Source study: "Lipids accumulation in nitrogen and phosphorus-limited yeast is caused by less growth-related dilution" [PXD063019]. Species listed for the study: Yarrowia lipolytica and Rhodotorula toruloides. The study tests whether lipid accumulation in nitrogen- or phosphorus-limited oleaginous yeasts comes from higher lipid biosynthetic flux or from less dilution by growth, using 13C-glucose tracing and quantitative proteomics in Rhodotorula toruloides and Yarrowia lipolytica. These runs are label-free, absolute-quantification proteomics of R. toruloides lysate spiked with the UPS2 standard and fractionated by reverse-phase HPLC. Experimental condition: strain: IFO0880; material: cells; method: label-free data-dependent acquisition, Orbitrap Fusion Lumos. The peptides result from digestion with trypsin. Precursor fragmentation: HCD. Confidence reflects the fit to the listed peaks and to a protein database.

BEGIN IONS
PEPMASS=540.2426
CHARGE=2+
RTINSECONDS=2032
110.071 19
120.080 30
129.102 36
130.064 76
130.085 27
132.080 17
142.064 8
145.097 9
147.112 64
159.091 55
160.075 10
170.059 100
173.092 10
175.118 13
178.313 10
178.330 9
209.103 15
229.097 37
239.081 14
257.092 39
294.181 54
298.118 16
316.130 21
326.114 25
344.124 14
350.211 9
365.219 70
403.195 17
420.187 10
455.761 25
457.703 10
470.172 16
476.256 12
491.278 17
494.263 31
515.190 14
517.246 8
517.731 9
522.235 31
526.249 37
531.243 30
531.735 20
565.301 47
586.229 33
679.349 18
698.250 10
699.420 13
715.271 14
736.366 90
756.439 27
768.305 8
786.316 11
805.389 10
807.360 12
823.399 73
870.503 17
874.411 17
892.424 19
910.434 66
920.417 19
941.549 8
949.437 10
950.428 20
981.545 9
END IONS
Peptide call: unassigned
Observed mass: 1078.471 Da